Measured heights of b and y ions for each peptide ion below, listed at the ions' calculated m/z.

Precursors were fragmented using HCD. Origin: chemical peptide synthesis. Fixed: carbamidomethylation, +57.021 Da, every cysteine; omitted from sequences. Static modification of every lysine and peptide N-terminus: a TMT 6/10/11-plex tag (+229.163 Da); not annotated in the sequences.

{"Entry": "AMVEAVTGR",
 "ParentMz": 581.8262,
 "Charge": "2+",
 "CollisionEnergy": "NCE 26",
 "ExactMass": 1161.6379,
 "mass": [175.119, 232.140, 301.207, 333.188, 432.248, 503.294, 531.316, 632.336, 660.359, 731.405, 830.464, 862.445, 931.512, 988.534],
 "intensity": [0.390, 0.050, 0.390, 0.070, 0.290, 0.760, 0.350, 0.290, 1.000, 0.970, 0.830, 0.610, 0.360, 0.280],
 "ion": ["y1", "y2", "b1", "y3", "b2", "y5", "b3", "y6", "b4", "y7", "b6", "y8", "b7", "b8"]}

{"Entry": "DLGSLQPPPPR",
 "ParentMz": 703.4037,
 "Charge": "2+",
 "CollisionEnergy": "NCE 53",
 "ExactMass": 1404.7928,
 "mass": [175.119, 272.172, 345.197, 346.198, 369.224, 458.281, 466.277, 515.303, 563.330, 602.335, 715.419, 843.477],
 "intensity": [0.300, 0.150, 1.000, 0.080, 0.180, 0.230, 0.190, 0.450, 0.130, 0.870, 0.170, 0.080],
 "ion": ["y1", "y2", "b1", "y6²⁺", "y3", "b2", "y4", "b3", "y5", "b4", "b5", "b6"]}

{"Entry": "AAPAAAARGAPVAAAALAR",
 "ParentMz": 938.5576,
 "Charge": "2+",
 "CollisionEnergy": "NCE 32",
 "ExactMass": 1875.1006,
 "mass": [175.119, 246.156, 301.207, 359.240, 372.244, 430.277, 469.297, 484.288, 501.314, 519.306, 540.334, 562.338, 567.833, 572.352, 597.857, 611.371, 617.367, 633.375, 643.389, 652.885, 668.894, 682.409, 688.404, 704.413, 723.923, 742.457, 752.939, 753.446, 759.441, 788.458, 815.983, 839.510, 851.502, 909.547, 910.547, 966.568, 967.568, 1037.605, 1134.658, 1233.727, 1304.764, 1375.801, 1446.838, 1504.871, 1517.875, 1630.959, 1701.996],
 "intensity": [0.940, 0.100, 0.860, 0.060, 1.000, 0.080, 0.060, 0.020, 0.050, 0.030, 0.220, 0.040, 0.020, 0.060, 0.030, 0.260, 0.050, 0.050, 0.060, 0.150, 0.040, 0.200, 0.340, 0.020, 0.580, 0.020, 0.230, 0.260, 0.820, 0.090, 0.390, 0.260, 0.290, 0.140, 0.150, 0.050, 0.410, 0.060, 0.030, 0.050, 0.030, 0.050, 0.070, 0.060, 0.090, 0.110, 0.370],
 "ion": ["y1", "y2", "b1", "y3", "b2", "y4", "b3", "y11²⁺", "y5", "b10²⁺", "b4", "y12²⁺", "b11²⁺", "y6", "y13²⁺", "b5", "b12²⁺", "y14²⁺", "y7", "b13²⁺", "y15²⁺", "b6", "b14²⁺", "y16²⁺", "b15²⁺", "y8", "y17²⁺", "b7", "b16²⁺", "y18²⁺", "b17²⁺", "y9", "b18²⁺", "b8", "y10", "b9", "y11", "b10", "b11", "b12", "b13", "b14", "b15", "y17", "b16", "b17", "b18"]}

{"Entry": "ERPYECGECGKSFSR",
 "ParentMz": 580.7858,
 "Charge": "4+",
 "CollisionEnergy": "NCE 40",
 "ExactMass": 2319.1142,
 "mass": [175.119, 258.161, 262.151, 306.687, 359.213, 388.219, 409.219, 452.740, 455.769, 496.251, 515.314, 532.755, 535.784, 561.266, 600.306, 608.964, 625.787, 628.816, 637.975, 654.643, 686.997, 705.803, 708.832, 716.008, 773.353, 854.885, 903.411, 1250.567],
 "intensity": [1.000, 0.260, 0.140, 0.040, 0.240, 0.100, 0.120, 0.280, 0.180, 0.240, 0.060, 0.160, 0.500, 0.320, 0.360, 0.220, 0.480, 0.620, 0.320, 0.080, 0.140, 0.060, 0.780, 0.580, 0.440, 0.180, 0.280, 0.060],
 "ion": ["y1", "b2²⁺", "y2", "b3²⁺", "b1", "b4²⁺", "y3", "b5²⁺", "y6²⁺", "y4", "b2", "b6²⁺", "y7²⁺", "b7²⁺", "y8²⁺", "b11³⁺", "b8²⁺", "y9²⁺", "b12³⁺", "y14³⁺", "b13³⁺", "b9²⁺", "y10²⁺", "b14³⁺", "y11²⁺", "y12²⁺", "y13²⁺", "b8"]}

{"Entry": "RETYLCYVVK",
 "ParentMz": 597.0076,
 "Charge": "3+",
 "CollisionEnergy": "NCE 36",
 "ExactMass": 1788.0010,
 "mass": [193.639, 238.176, 258.161, 308.684, 376.276, 386.271, 390.216, 446.758, 475.344, 515.314, 526.773, 574.413, 608.305, 616.362, 657.839, 707.374, 737.476, 779.425, 892.509, 897.507, 1010.591, 1052.540, 1173.654, 1215.603, 1314.671, 1413.740],
 "intensity": [0.010, 0.010, 0.030, 0.050, 0.620, 0.020, 0.120, 0.150, 1.000, 0.010, 0.550, 0.520, 0.360, 0.020, 0.200, 0.060, 0.300, 0.100, 0.100, 0.150, 0.030, 0.090, 0.020, 0.100, 0.040, 0.020],
 "ion": ["b1²⁺", "y2²⁺", "b2²⁺", "b3²⁺", "y1", "b1", "b4²⁺", "b5²⁺", "y2", "b2", "b6²⁺", "y3", "b7²⁺", "b3", "b8²⁺", "b9²⁺", "y4", "b4", "b5", "y5", "y6", "b6", "y7", "b7", "b8", "b9"]}

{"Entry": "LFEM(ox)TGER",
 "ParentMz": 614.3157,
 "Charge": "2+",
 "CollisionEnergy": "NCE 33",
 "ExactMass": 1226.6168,
 "mass": [175.119, 304.162, 343.254, 361.183, 462.231, 490.323, 609.266, 619.365, 738.309, 766.401, 867.448, 885.377, 924.470, 1053.512],
 "intensity": [1.000, 0.030, 0.580, 0.280, 0.140, 0.200, 0.120, 0.540, 0.030, 0.110, 0.070, 0.160, 0.060, 0.110],
 "ion": ["y1", "y2", "b1", "y3", "y4", "b2", "y5", "b3", "y6", "b4", "b5", "y7", "b6", "b7"]}

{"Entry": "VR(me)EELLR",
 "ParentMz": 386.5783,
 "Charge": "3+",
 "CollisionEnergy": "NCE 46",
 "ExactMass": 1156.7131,
 "mass": [175.119, 250.181, 288.203, 314.703, 329.239, 379.224, 401.287, 415.248, 530.330, 659.372, 757.441],
 "intensity": [1.000, 0.110, 0.270, 0.160, 0.650, 0.270, 0.200, 0.040, 0.120, 0.140, 0.030],
 "ion": ["y1", "b2²⁺", "y2", "b3²⁺", "b1", "b4²⁺", "y3", "y6²⁺", "y4", "y5", "b4"]}

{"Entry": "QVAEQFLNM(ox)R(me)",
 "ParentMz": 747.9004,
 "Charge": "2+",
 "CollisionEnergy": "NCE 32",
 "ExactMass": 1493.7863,
 "mass": [189.135, 336.170, 358.229, 450.213, 457.297, 528.334, 563.297, 657.377, 710.365, 785.435, 838.424, 932.504, 967.467, 1038.504, 1045.588, 1137.572, 1159.631, 1306.666],
 "intensity": [0.360, 0.020, 1.000, 0.030, 0.460, 0.230, 0.020, 0.260, 0.020, 0.260, 0.040, 0.180, 0.020, 0.060, 0.120, 0.060, 0.080, 0.010],
 "ion": ["y1", "y2", "b1", "y3", "b2", "b3", "y4", "b4", "y5", "b5", "y6", "b6", "y7", "y8", "b7", "y9", "b8", "b9"]}

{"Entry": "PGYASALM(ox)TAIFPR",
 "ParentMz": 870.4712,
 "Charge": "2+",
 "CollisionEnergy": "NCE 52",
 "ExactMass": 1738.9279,
 "mass": [175.119, 272.172, 384.244, 419.240, 532.324, 547.308, 603.361, 618.345, 704.409, 705.377, 776.414, 889.498],
 "intensity": [1.000, 0.961, 0.921, 0.216, 0.137, 0.980, 0.961, 0.765, 0.118, 1.000, 0.961, 0.392],
 "ion": ["y1", "y2", "b2", "y3", "y4", "b3", "y5", "b4", "y6", "b5", "b6", "b7"]}

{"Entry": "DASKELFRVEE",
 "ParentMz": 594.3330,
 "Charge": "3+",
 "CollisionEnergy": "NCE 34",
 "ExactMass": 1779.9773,
 "mass": [148.060, 277.103, 345.197, 376.171, 416.234, 430.766, 495.287, 503.266, 532.273, 551.829, 625.363, 639.866, 679.341, 683.382, 703.414, 718.901, 792.425, 921.468],
 "intensity": [0.131, 0.040, 0.414, 0.020, 0.111, 0.263, 0.950, 0.051, 0.061, 1.000, 0.515, 0.040, 0.061, 0.182, 0.051, 0.798, 0.232, 0.091],
 "ion": ["y1", "y2", "b1", "y3", "b2", "b4²⁺", "b5²⁺", "b3", "y4", "b6²⁺", "b7²⁺", "y8²⁺", "y5", "y9²⁺", "b8²⁺", "y10²⁺", "y6", "y7"]}